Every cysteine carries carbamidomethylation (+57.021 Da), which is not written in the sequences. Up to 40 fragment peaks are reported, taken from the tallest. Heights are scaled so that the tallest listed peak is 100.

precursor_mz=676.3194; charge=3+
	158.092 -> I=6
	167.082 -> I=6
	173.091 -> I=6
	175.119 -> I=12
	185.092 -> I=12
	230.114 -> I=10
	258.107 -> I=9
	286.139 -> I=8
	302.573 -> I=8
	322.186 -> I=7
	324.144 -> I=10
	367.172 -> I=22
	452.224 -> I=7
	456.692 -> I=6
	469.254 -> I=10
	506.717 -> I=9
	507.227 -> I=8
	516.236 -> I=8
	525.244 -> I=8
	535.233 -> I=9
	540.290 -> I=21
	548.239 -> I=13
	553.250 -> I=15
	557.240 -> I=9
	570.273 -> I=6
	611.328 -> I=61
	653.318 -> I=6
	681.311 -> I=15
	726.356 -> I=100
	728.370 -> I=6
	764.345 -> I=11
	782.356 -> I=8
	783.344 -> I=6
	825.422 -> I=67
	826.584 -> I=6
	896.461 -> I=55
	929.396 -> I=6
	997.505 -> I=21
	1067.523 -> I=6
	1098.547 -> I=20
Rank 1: TQHWQTM[+15.9949]TTAVDAAFFR, probability 99%
PTMs: oxidation on M7 | Chemical formula: C90H131N25O27S | Precursor mass error: -0.2 ppm | Intensity explained: 85% | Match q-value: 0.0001 | Source protein: Nephrocystin 3-like N-terminal domain-containing protein (ASPBRDRAFT_162737, A0A1L9U5M6) | Order taken from the database: T1-Q2
Annotated peaks:
y6: 726.356
y7: 825.422
y5: 611.328
y8: 896.461
b3: 367.172
y9: 997.505
y4: 540.290
y10: 1098.547
b4: 553.250
b5: 681.311
y1: 175.119
b6-18: 764.345
b2: 230.114
internal HW: 324.144
y3: 469.254
b4-18: 535.233
internal DAA: 258.107
b8-18^2+: 506.717
b9-18^2+: 557.240
internal AVD: 286.139
b6: 782.356
y2: 322.186
y3-17: 452.224
y1-17: 158.092
b7: 929.396
internal TA: 173.091
a5: 653.318

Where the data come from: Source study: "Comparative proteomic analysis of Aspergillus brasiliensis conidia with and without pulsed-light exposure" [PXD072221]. Species of origin: Aspergillus brasiliensis CBS 101740. The protease here was trypsin. The instrument in this experiment was Q Exactive HF.